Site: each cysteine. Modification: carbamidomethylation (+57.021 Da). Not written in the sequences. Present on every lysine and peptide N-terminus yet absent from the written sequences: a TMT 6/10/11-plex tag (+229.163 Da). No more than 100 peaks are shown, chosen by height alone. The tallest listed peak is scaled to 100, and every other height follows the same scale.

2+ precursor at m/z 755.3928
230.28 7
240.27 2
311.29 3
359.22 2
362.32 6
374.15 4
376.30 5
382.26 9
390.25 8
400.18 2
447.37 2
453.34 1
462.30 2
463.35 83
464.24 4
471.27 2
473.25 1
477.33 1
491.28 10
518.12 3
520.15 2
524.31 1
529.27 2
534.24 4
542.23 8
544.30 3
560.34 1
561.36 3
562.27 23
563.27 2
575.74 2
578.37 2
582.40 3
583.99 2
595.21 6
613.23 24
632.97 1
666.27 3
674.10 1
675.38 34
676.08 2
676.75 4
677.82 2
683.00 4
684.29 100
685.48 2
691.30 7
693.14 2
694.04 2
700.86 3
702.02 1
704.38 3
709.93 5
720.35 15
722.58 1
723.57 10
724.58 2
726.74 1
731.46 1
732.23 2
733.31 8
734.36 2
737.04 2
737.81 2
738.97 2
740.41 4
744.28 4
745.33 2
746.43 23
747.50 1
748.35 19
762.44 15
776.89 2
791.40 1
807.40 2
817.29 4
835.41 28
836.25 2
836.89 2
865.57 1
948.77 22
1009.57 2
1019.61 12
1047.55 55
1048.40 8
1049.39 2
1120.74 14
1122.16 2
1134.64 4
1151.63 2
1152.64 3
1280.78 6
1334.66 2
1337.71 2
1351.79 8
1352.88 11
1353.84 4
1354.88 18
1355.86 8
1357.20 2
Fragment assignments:
376.30,y1 +K
463.35,y2 +S
578.37,y3 +D
675.38,y4 +P
762.44,y5 +S
1019.61,y7 +AW
1120.74,y8 +T
390.25,b1 +C
491.28,b2 +T
562.27,b3 +A
748.35,b4 +W
835.41,b5 +S
1047.55,b7 +PD
1134.64,b8 +S
561.36,y3-NH3
544.30,b3-H2O
362.32,a1
534.24,a3
720.35,a4
746.43,parent-H2O^2+
464.24,y2 iso1
563.27,b3 iso1
836.25,b5 iso1
1048.40,b7 iso1
Top candidate: CTAWSPDSK
Posterior probability: 0.99
PTMs: only the fixed ones
Formula: C60[13C]8H106N14[15N]2O20S
Theoretical neutral mass: 1508.7699 Da
Error: +0.8 ppm
Intensity explained: 50%
Bonds covered: 8 of 8
Protein match: Voltage-gated potassium channel subunit beta (PAPYR_4164, A0ABQ8UMT1)
Location: 154-162
Organism: Paratrimastix pyriformis
Order taken from the database: none

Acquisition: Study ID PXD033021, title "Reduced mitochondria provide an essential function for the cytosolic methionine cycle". In terms of species, the sample is from Paratrimastix pyriformis. Conditions of this sample: material: cells; tmt channels: differential centrifugation subcellular fractions (LOPIT). Proteins were cut into peptides with trypsin. Fragmentation was carried out by CID, with Orbitrap Fusion as the instrument. Fragments were measured at unit resolution, so match them within 0.5 m/z.